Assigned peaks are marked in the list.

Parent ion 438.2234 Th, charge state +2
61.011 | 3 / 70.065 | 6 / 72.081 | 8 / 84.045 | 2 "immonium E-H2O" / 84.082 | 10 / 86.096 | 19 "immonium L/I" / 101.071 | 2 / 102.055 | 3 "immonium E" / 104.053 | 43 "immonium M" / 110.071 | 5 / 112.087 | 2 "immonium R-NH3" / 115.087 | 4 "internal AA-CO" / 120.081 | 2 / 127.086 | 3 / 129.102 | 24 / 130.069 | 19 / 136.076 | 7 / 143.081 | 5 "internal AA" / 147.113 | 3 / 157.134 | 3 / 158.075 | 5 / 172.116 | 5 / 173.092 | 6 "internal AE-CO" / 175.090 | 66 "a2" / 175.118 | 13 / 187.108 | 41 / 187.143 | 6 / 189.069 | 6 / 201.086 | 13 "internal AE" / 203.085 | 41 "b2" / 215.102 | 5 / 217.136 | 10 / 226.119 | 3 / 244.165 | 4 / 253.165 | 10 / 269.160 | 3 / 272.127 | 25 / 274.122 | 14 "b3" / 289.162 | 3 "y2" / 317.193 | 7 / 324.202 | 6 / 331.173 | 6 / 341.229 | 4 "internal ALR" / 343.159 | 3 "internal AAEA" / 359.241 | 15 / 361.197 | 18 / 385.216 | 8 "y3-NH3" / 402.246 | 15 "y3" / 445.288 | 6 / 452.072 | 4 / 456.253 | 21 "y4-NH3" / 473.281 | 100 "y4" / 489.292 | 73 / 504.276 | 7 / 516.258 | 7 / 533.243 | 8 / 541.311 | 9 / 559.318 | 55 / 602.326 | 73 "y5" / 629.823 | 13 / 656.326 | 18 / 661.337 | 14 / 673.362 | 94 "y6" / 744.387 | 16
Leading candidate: MAAEALRN
Estimated confidence: 99%
Mods: none
Formula: C35H62N12O12S
Termini: one end was not made by the enzyme

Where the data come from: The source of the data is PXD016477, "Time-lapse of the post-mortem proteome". The sample under study is from Mus musculus. Recorded for this sample: strain: CBB6F1; material: mandible (dentary); genotype: wild type; treatment: post-mortem at 21 °C; time: 24 h post-mortem. Cleavage enzyme: trypsin. Instrument | Q Exactive.